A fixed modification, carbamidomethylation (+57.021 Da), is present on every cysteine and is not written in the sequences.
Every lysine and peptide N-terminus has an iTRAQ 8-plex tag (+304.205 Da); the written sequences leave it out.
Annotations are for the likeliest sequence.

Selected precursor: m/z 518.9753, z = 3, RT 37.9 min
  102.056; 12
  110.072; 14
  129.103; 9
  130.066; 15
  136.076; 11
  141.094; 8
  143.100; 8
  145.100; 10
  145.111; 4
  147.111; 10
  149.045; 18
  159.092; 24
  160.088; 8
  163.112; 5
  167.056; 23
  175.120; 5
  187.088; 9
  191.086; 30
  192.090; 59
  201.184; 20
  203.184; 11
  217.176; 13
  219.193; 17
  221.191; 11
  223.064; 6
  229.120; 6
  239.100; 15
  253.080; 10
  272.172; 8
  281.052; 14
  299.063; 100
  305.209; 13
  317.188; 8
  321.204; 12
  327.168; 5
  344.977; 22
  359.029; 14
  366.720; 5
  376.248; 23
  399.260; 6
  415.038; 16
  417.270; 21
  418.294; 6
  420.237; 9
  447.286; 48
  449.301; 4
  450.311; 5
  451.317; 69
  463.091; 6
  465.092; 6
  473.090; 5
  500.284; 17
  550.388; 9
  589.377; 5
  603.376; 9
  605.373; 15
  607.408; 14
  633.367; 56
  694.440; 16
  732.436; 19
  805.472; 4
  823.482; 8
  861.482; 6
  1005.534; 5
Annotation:
E immonium 102.056
W immonium 159.092
b1 376.248
b2 447.286
y1 451.317
y2 550.388
a3 605.373
y3 607.408
b3 633.367
y4 694.440
b4 732.436
y5-H2O 805.472
y5 823.482
b5 861.482
b7 1005.534
Best candidate: AAWVESGVK
Assignment confidence: confident
Modifications: only the fixed ones; Chemical formula: C57[13C]14H115N17[15N]2O19; Monoisotopic mass: 1553.9027 Da; Share of listed intensity explained: 33%; Backbone bonds with an ion: 8 of 8; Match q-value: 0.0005; Precursor neutral mass: 1553.904 Da; Peptide ends: one end was not made by the enzyme

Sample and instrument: Biological source: Penaeus vannamei. Sample details: material: hepatopancreas; treatment: white spot syndrome virus infection; time: 12 h post infection. The digestion used trypsin. These spectra were measured on Q Exactive HF.